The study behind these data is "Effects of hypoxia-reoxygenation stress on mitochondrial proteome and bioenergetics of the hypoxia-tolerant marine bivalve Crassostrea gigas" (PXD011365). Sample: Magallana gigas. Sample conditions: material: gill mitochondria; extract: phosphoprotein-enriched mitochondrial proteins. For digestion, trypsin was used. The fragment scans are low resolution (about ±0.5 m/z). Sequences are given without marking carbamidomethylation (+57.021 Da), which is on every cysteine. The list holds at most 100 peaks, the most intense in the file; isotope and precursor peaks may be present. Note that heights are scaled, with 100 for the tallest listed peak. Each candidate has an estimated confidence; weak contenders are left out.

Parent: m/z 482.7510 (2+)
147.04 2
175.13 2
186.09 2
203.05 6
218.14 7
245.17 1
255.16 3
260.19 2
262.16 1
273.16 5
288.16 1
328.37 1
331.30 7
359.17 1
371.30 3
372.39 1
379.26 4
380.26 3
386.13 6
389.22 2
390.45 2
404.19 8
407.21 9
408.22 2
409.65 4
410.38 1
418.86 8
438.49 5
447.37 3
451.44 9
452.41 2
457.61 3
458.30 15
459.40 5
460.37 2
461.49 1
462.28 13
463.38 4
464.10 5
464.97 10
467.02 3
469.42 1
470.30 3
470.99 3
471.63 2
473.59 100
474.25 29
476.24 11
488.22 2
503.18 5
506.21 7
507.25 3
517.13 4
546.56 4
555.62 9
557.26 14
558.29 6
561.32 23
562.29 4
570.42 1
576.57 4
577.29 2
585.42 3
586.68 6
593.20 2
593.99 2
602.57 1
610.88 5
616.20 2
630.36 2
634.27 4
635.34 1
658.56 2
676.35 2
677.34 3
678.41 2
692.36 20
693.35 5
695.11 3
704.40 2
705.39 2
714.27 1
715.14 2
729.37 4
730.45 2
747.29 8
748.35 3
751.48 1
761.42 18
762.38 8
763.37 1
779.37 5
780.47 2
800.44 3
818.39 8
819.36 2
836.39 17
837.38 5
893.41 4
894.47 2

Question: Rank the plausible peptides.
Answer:
  AGGSMVMLAK: 99%

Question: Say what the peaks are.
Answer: y1 (147.04), y2 (218.14), y3 (331.30), y4 (462.28), y5 (561.32), y6 (692.36), y7 (779.37), y8 (836.39), y8^2 (418.86), y9 (893.41), b4 (273.16), b5 (404.19), b6 (503.18), b7 (634.27), b8 (747.29), y7-18 (761.42), b4-18 (255.16), b5-18 (386.13), b8-18 (729.37), b9-18 (800.44), p-18^2 (473.59), y4 isotope (463.38), y5 isotope (562.29), b7 isotope (635.34), y6 isotope (693.35), b8-18 isotope (730.45), b8 isotope (748.35), y7 isotope (780.47), y8 isotope (837.38), y9 isotope (894.47)